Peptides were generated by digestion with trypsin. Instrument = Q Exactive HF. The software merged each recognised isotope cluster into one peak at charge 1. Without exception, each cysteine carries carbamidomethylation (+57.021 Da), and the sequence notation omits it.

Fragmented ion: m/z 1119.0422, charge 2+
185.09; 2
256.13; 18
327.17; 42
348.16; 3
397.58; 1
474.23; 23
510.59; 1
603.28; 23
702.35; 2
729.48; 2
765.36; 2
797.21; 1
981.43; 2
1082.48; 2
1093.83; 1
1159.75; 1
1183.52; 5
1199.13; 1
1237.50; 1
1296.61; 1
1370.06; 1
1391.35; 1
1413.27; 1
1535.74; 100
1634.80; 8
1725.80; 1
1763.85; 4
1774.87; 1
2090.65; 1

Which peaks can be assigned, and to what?
y7: 765.36
y9 +SE: 981.43
y10 +T: 1082.48
y11 +T: 1183.52
y12 +L: 1296.61
y15 +PAA: 1535.74
y16 +V: 1634.80
y17 +E: 1763.85
b2 +[Acetyl]-AA: 185.09
b3 +A: 256.13
b4 +A: 327.17
b5 +F: 474.23
b6 +E: 603.28
b7 +V: 702.35
int(AFE): 348.16

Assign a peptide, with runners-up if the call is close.
[Acetyl]-AAAAFEVPAALTTSESTMAAER
Chance of being right: 99%
Competing matches: none found

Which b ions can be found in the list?
b2, b3, b4, b5, b6 and b7.

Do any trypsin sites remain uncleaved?
No site was missed.